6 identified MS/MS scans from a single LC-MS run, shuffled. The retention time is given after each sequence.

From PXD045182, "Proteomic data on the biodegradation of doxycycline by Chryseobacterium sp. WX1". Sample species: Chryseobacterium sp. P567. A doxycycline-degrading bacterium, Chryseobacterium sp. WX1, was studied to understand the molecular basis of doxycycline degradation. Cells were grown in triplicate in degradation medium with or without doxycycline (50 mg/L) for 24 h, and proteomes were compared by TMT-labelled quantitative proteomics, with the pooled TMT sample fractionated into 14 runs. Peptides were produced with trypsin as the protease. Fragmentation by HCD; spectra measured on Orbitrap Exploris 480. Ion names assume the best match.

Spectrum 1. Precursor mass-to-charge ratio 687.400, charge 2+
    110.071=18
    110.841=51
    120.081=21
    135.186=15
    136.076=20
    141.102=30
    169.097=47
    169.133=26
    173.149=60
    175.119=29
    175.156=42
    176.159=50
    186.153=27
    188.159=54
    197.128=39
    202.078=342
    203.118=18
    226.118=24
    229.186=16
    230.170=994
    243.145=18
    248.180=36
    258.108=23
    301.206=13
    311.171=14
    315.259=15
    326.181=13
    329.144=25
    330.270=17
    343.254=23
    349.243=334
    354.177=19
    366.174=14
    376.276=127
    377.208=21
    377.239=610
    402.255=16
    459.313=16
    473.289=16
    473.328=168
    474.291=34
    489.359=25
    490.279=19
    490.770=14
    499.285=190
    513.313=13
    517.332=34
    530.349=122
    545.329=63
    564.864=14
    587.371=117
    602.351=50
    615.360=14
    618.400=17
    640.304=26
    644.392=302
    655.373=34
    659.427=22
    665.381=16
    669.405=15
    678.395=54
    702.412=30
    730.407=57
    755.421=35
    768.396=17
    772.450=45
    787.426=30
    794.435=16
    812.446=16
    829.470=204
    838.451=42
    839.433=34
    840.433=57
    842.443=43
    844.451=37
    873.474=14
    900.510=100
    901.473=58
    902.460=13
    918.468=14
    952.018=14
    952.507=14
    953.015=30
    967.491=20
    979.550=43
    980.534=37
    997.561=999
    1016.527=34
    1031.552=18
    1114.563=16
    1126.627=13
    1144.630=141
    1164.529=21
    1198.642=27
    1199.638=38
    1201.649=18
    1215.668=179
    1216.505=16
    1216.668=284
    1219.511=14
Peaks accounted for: 120.08 immonium F, 141.10 int PA-CO, 169.10 int PA, 226.12 int PAG, 230.17 tag ion, 349.24 a1, 354.18 int PAGQ, 376.28 y1, 377.24 b1, 473.33 y2, 474.29 b2, 490.77 y9-NH3++, 499.29 y9++, 517.33 a3, 530.35 y3, 545.33 b3, 587.37 y4, 602.35 b4, 644.39 y5, 678.40 prec-H2O++, 702.41 a5, 730.41 b5, 755.42 y6-NH3, 772.45 y6, 787.43 b6, 812.45 y7-NH3, 829.47 y7, 844.45 b7, 873.47 a8, 900.51 y8, 901.47 b8, 997.56 y9
Suggested sequence: [+229.1629]-FPAGQGGGPK[+229.1629]
Est. probability: 99%
Could also be: none found
Recorded at 24.0 min

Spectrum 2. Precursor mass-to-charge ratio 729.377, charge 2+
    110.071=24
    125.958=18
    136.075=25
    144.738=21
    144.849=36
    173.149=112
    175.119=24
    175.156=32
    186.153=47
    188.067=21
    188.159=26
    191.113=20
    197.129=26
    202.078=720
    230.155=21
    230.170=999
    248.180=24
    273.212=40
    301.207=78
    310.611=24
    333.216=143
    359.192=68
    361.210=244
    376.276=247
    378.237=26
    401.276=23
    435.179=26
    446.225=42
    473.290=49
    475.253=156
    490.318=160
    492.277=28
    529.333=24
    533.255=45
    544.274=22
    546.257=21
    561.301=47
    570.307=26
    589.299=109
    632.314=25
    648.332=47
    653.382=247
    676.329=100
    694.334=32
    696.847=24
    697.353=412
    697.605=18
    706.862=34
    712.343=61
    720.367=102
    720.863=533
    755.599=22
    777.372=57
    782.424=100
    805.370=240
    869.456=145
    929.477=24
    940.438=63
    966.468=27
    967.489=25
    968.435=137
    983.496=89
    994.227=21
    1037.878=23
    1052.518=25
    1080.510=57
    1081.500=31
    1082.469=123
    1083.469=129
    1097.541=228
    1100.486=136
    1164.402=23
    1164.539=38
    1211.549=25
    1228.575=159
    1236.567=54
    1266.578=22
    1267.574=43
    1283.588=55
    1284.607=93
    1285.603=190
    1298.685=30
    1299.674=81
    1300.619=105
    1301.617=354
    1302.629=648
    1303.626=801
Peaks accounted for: 136.08 immonium Y, 230.17 tag ion, 333.22 a1, 361.21 b1, 376.28 y1, 473.29 y2-NH3, 475.25 b2, 490.32 y2, 561.30 a3, 589.30 b3, 648.33 a4, 653.38 y3, 676.33 b4, 720.37 prec-H2O++, 720.86 prec-NH3++, 777.37 a5, 782.42 y4, 805.37 b5, 869.46 y5, 940.44 a6, 966.47 y6-NH3, 968.44 b6, 983.50 y6, 1080.51 y7-NH3, 1082.47 b7, 1083.47 b7 isotope, 1097.54 y7
Suggested sequence: [+229.1629]-MNNSEYNK[+229.1629]
Est. probability: 99%
Could also be: none found
Recorded at 17.9 min

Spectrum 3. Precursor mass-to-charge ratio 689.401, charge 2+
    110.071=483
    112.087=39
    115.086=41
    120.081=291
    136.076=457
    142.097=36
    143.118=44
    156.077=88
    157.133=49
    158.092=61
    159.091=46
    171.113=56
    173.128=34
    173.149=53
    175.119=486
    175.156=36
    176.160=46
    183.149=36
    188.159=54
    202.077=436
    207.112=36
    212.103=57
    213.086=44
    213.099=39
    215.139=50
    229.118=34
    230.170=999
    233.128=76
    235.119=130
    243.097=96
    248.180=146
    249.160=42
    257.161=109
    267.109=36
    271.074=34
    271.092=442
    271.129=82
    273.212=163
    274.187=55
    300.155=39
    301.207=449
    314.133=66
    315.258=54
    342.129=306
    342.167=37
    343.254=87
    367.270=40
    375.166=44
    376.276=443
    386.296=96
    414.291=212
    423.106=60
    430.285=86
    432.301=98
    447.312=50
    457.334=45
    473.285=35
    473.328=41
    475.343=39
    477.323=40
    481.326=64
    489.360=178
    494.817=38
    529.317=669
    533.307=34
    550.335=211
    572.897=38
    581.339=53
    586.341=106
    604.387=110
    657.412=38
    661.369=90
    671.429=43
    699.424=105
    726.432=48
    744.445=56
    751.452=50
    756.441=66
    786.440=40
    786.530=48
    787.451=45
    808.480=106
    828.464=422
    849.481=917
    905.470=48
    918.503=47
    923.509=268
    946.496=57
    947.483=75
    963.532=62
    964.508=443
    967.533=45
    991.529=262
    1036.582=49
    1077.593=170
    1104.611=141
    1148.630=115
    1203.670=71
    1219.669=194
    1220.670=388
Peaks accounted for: 112.09 immonium R-NH3, 136.08 immonium Y, 143.12 int GI-CO, 158.09 y1-NH3, 171.11 int GI, 175.12 y1, 229.12 int ID, 230.17 tag ion, 257.16 y2-NH3, 273.21 a1, 274.19 y2, 300.16 int GIE, 301.21 b1, 386.30 a2, 414.29 b2, 529.32 b3, 533.31 y4-NH3, 550.34 y4, 586.34 b4, 661.37 y5-H2O, 671.43 a5, 699.42 b5, 828.46 b6, 849.48 y7, 946.50 y8-H2O, 947.48 y8-NH3, 963.53 a7, 964.51 y8, 991.53 b7, 1077.59 y9, 1104.61 b8, 1203.67 b9
Suggested sequence: [+229.1629]-AIDGIEYIVR
Est. probability: 99%
Could also be: none found
Recorded at 34.5 min

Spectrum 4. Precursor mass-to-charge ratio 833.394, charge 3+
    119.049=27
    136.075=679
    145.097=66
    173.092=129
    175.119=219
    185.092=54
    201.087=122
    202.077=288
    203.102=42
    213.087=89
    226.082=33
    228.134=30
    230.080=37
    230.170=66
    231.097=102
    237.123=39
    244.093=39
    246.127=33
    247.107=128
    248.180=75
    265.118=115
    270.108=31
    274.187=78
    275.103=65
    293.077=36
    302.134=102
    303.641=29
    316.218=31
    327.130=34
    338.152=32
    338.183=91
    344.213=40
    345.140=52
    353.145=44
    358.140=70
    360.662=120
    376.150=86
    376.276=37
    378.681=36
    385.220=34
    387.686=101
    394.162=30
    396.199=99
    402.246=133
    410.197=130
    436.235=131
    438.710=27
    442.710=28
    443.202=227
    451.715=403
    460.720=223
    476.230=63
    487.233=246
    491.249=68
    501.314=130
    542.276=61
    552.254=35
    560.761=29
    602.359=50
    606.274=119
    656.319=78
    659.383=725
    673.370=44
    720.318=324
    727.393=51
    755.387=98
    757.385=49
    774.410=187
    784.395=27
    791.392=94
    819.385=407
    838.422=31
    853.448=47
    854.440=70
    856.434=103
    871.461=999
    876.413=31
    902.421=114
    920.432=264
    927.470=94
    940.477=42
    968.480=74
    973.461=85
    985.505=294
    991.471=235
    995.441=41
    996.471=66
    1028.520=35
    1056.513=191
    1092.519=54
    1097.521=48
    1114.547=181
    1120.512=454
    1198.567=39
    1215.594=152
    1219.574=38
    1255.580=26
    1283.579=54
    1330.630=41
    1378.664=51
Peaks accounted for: 136.08 immonium Y, 145.10 int TA-CO, 173.09 int TA, 175.12 y1, 185.09 int PD-CO, 201.09 int AE, 203.10 int TE-CO, 213.09 int PD, 226.08 int EN-H2O, 228.13 int VQ, 230.17 tag ion, 231.10 int TE, 237.12 int YT-CO, 244.09 int EN, 247.11 int YT-H2O, 265.12 int YT, 270.11 int PDG, 274.19 y2, 302.13 int TAE, 316.22 a1, 327.13 int NPD, 344.21 b1, 345.14 int TEN, 376.15 int EYT-H2O, 385.22 y3-NH3, 394.16 int EYT, 402.25 y3, 436.24 y8++, 491.25 b2, 501.31 y4, 542.28 b3-CH4SO, 602.36 y5, 606.27 b3, 656.32 b4-CH4SO, 659.38 y6, 720.32 b4, 755.39 b5-CH4SO, 757.39 y7-NH3, 774.41 y7, 791.39 a5, 819.39 b5, 853.45 y8-H2O, 854.44 y8-NH3, 856.43 b6-CH4SO, 871.46 y8, 902.42 b6-H2O, 920.43 b6, 927.47 b7-CH4SO, 968.48 y9-NH3, 973.46 b7-H2O, 985.51 y9, 991.47 b7, 1056.51 b8-CH4SO, 1092.52 a8, 1097.52 y10-NH3, 1114.55 y10, 1120.51 b8, 1198.57 y11-NH3, 1215.59 y11, 1219.57 b9-CH4SO, 1255.58 a9, 1283.58 b9, 1378.66 y12
Suggested sequence: [+229.1629]-NM[+15.9949]DNVTAEYTENPDGTVQVR
Est. probability: 99%
Could also be: none found
Recorded at 24.4 min

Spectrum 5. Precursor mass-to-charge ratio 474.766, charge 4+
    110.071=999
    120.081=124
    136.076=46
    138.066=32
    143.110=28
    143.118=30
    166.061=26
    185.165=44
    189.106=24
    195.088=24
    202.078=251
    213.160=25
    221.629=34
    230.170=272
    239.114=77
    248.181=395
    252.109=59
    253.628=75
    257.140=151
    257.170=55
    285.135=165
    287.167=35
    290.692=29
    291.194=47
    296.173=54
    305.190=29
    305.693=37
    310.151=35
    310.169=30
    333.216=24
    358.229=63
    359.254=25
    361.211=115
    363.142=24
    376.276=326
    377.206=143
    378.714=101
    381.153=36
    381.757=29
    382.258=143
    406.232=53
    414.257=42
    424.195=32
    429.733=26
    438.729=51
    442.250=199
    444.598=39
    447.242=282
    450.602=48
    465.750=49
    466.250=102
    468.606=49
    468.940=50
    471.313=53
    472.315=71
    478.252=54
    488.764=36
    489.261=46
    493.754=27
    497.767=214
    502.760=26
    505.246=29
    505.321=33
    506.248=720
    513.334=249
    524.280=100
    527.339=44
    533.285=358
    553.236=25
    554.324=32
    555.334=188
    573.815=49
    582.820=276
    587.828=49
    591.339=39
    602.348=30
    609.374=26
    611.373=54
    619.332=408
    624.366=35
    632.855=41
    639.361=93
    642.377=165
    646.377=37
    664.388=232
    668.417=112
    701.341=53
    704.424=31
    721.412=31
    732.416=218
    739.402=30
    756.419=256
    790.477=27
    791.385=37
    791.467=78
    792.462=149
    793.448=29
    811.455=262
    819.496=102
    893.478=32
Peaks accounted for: 110.07 immonium H, 185.17 int LV-CO, 213.16 int LV, 230.17 tag ion, 239.11 int TH, 252.11 int HN, 257.17 y2++, 310.15 int ATH, 363.14 int HNE-H2O, 376.28 y1, 377.21 b1, 378.71 y4++, 381.15 int HNE, 424.20 int ATHN, 438.73 y5-NH3++, 442.25 b2-CH4SO, 447.24 y5++, 478.25 a2, 488.76 y6-H2O++, 497.77 y6++, 506.25 b2, 513.33 y2, 524.28 y7-H2O++, 533.29 y7++, 555.33 b3-CH4SO, 573.82 y8-H2O++, 582.82 y8++, 591.34 a3, 619.33 b3, 624.37 y3-H2O, 639.36 y9++, 642.38 y3, 668.42 b4-CH4SO, 704.42 a4, 732.42 b4, 756.42 y4, 893.48 y5
Suggested sequence: [+229.1629]-M[+15.9949]ELLVATHNEHK[+229.1629]
Est. probability: 99%
Could also be: none found
Recorded at 22.2 min

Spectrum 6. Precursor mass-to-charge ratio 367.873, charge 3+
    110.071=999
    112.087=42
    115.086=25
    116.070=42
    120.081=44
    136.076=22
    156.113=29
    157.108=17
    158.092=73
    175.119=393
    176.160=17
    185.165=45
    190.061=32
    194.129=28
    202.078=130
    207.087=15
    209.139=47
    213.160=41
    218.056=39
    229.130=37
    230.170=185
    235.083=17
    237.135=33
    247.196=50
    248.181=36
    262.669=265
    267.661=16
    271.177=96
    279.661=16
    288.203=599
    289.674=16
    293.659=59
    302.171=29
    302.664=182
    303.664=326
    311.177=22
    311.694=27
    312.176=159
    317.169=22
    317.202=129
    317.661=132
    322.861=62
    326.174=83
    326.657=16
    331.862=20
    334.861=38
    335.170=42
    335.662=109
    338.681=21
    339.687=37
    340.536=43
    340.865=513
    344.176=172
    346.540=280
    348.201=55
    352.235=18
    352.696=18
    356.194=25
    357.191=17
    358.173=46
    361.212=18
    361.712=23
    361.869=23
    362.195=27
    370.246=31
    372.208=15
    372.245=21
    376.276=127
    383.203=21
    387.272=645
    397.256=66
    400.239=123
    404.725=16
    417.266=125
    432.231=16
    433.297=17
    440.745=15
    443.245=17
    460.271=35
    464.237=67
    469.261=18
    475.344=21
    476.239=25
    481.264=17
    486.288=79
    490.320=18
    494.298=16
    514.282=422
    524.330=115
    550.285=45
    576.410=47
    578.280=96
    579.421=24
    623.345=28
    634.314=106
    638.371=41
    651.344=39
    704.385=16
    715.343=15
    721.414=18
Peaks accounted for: 110.07 immonium H, 112.09 immonium R-NH3, 157.11 y1-H2O, 158.09 y1-NH3, 175.12 y1, 185.17 int VL-CO, 209.14 int HV-CO, 213.16 int VL, 230.17 tag ion, 237.14 int HV, 262.67 y4++, 271.18 y2-NH3, 288.20 y2, 311.18 y5-NH3++, 317.20 b1, 346.54 prec-CH4SO+++, 358.17 b4++, 361.87 prec-H2O+++, 362.20 prec-NH3+++, 370.25 y3-NH3, 387.27 y3, 400.24 b2-CH4SO, 464.24 b2, 514.28 b3-CH4SO, 524.33 y4, 550.29 a3, 578.28 b3, 638.37 y5, 651.34 b4-CH4SO, 715.34 b4, 721.41 y6-CH4SO
Suggested sequence: [+229.1629]-SM[+15.9949]NHVLR
Est. probability: 99%
Could also be: none found
Recorded at 11.3 min